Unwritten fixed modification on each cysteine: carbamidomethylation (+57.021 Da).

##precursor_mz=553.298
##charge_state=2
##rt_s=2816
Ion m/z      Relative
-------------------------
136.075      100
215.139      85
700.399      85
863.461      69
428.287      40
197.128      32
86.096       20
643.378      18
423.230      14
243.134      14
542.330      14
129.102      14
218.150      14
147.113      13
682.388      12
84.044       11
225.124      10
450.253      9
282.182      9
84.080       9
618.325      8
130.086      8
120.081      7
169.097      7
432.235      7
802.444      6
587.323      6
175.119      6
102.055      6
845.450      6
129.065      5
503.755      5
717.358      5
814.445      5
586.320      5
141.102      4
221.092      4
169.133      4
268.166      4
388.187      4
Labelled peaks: 147.11 [y1 +K], 218.15 [y2 +A], 428.29 [y4 +PL], 542.33 [y5 +N], 643.38 [y6 +T], 700.40 [y7 +G], 863.46 [y8 +Y], 432.24 [y8^2+], 243.13 [b2 +EL], 129.10 [y1-18], 130.09 [y1-17], 682.39 [y7-18], 845.45 [y8-18], 423.23 [y8-18^2+], 225.12 [b2-18], 388.19 [b3-18], 102.06 [a1], 215.14 [a2], 221.09 [YG internal], 282.18 [PLA internal], 84.04 [immonium E-18], 84.08 [immonium K-17], 86.10 [immonium L/I], 136.08 [immonium Y]
Peptide candidates:
* ELYGTNPLAK: secure
Molecular formula: C50H80N12O16
Monoisotopic mass: 1104.5815 Da
Cleavages seen: 7 of 9
Species: Pisum sativum
Observed mass: 1104.581 Da
Stretches of unproven order: E1-L2, P7-L8

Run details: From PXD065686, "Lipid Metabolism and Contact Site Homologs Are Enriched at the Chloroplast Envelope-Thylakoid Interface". Origin (species): Lathyrus oleraceus. Recorded for this sample: material: chloroplast membrane fraction; extract: sucrose gradient membrane fraction, in-gel tryptic digest. Protease: trypsin. Instrument | Orbitrap Eclipse.